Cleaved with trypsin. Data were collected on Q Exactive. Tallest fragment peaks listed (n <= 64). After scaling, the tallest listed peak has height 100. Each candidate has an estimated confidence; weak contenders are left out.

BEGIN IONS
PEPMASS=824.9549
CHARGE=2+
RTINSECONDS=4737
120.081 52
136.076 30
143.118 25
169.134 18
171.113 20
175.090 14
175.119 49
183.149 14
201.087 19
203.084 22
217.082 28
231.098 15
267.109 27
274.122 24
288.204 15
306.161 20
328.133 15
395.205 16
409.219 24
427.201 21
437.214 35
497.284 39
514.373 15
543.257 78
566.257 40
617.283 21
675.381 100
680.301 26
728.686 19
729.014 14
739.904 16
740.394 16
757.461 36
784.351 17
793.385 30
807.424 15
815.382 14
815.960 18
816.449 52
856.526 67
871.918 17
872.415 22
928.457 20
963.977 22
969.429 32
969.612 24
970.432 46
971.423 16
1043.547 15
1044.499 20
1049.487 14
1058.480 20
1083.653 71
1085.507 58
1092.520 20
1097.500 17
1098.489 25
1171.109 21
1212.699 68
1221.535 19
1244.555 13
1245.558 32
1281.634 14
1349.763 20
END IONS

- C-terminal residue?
  Arginine (R).

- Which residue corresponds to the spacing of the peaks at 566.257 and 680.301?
  The gap comes to 114.044. The residue that fits is asparagine (N), residue mass 114.043.

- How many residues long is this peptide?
  14 residues in total.

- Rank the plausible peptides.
  GLEHENIVNEIILR
Confidence: high, 99%

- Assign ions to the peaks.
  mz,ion
675.381,y11++
1083.653,y9
1212.699,y10
856.526,y7
816.449,prec-NH3++
175.119,y1
566.257,b5
757.461,y6
437.214,b4
793.385,b7
267.109,int(EH)
680.301,b6
143.118,a2
409.219,a4
969.612,y8
171.113,b2
1349.763,y11
739.904,y12++
288.204,y2
514.373,y4

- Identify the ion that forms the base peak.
  At m/z 675.381: y11++, corresponding to the last 11 residues (HENIVNEIILR), charge 2+.

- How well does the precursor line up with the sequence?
  Theoretical m/z = 824.9545, thus error = +0.5 ppm.